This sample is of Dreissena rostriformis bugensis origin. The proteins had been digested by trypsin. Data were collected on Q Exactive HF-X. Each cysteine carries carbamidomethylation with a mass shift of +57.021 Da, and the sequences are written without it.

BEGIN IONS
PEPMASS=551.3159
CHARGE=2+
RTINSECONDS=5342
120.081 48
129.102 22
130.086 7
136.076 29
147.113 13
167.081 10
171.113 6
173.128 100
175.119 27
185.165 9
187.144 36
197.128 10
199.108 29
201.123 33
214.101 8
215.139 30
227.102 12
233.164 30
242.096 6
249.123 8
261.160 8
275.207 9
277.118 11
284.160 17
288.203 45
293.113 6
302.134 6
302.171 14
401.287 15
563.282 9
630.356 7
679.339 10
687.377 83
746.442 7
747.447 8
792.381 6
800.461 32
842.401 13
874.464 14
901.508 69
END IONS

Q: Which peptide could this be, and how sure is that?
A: SITLGNDLIR
Est. probability: 0.99

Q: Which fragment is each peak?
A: 173.128 a2 | 687.377 y6 | 901.508 y8 | 288.203 y2 | 187.144 IT-CO internal | 201.123 b2 | 800.461 y7 | 215.139 IT internal | 175.119 y1 | 284.160 b3-H2O | 401.287 y3 | 302.171 b3 | 197.128 IT-H2O internal | 630.356 y5 | 171.113 LG internal

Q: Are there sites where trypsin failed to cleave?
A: None.